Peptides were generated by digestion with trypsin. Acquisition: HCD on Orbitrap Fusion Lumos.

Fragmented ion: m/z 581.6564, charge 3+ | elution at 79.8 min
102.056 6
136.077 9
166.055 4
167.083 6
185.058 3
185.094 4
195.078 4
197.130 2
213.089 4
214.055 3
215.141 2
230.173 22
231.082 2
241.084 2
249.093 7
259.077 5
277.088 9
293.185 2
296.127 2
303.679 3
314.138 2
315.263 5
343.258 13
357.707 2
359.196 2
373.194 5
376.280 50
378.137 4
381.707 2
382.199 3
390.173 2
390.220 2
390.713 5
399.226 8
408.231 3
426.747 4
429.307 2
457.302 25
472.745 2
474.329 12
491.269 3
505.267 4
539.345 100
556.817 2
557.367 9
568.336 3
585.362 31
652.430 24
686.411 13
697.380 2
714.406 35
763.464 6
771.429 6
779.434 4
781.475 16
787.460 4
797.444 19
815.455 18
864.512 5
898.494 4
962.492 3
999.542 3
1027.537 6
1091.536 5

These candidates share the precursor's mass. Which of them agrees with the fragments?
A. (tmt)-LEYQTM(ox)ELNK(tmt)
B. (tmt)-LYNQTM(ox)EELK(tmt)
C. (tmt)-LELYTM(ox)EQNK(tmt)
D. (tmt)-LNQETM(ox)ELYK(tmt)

D, namely (tmt)-LNQETM(ox)ELYK(tmt).

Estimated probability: 99%
Ions assigned:
ion	m/z
E immonium	102.056
Y immonium	136.077
cleaved tag	230.173
internal TM(ox)-H2O	231.082
internal TM(ox)	249.093
internal M(ox)E-H2O	259.077
internal M(ox)E	277.088
a1	315.263
b1	343.258
y1	376.280
internal ETM(ox)	378.137
internal M(ox)EL	390.173
a2	429.307
b2	457.302
y2	539.345
a3	557.367
b3-NH3	568.336
b3	585.362
y3	652.430
a4	686.411
b4-NH3	697.380
b4	714.406
y4-H2O	763.464
y4	781.475
a5	787.460
b5-H2O	797.444
b5	815.455
y5-CH4SO	864.512
b6-CH4SO	898.494
b6	962.492
b7-CH4SO	1027.537
b7	1091.536